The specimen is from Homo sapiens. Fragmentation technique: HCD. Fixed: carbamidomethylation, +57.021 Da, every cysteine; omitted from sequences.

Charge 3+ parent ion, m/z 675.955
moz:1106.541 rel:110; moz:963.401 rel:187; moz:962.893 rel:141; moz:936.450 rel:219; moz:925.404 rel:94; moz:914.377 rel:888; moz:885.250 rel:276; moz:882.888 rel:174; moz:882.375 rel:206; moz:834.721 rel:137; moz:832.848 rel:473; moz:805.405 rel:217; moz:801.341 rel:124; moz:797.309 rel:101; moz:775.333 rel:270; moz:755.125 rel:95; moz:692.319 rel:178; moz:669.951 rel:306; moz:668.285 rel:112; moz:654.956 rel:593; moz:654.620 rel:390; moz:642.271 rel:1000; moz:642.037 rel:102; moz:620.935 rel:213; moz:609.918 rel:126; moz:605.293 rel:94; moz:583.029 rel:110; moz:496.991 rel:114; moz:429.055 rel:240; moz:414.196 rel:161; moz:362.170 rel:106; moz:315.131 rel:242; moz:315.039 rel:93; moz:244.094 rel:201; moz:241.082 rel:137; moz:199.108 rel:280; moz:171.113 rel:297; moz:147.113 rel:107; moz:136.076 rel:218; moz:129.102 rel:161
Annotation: 147.113 is y1 +K; 668.285 is y5; 797.309 is y6 +E; 925.404 is y7 +K; 775.333 is y13^2; 832.848 is y14^2 +D; 914.377 is y15^2 +Y; 609.918 is y15^3; 962.893 is y16^2 +P; 642.271 is y16^3; 199.108 is b2 +TP; 362.170 is b3 +Y; 801.341 is b14^2; 129.102 is y1-18; 882.375 is y15-64^2; 171.113 is a2; 654.620 is prec-64^3; 669.951 is prec-18^3; 136.076 is imm Y; 654.956 is prec-64^3 iso1; 963.401 is y16^2 iso1
Sequence: TPYDSSASYEKENEM[+15.9949]MK
Confidence in the match: possible
Next best: TPYDSSASYEKENEMM[+15.9949]K - possible
The site of the modification is ambiguous.
From protein: DNA-binding protein Ikaros (IKZF1, Q13422)
Protein positions: 291-307
Protein's organism: Homo sapiens
Precursor neutral mass: 2024.843 Da